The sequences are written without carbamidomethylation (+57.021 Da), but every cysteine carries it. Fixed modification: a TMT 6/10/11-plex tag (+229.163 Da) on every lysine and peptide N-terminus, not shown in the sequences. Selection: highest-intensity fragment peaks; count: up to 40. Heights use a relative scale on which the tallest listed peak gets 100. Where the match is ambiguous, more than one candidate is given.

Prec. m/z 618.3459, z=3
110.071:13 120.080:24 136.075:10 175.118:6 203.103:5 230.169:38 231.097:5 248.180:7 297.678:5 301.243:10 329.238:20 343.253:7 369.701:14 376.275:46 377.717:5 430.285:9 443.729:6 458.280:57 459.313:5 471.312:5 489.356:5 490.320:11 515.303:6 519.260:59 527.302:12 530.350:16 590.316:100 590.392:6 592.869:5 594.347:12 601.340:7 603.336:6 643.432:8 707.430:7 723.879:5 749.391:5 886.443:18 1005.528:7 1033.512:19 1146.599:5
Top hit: IGDEGQGFIIAM[Oxidation]K [98%]
Error: -0.6 ppm
Explained intensity: 35%
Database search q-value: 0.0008
Protein match: Acyl-CoA dehydrogenase family member 8 (ACAD8, A0ABI7XAX1)
Protein's organism: Felis catus
Neutral mass: 1852.016 Da
Order not shown by the fragments: G2-D3, E4-G7, A11-M12
Assigned peaks: 120.080 immonium F, 230.169 intact tag, 297.678 y3++, 343.253 b1, 376.275 y1, 459.313 y2-CH4SO, 515.303 b3, 530.350 y3-CH4SO, 594.347 y3, 643.432 y4-CH4SO, 707.430 y4, 886.443 b7, 1033.512 b8, 1146.599 b9

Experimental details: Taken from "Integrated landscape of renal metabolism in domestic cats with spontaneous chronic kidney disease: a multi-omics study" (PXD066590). Sample origin: Felis catus. enzyme=trypsin. Spectra from Orbitrap Fusion Lumos.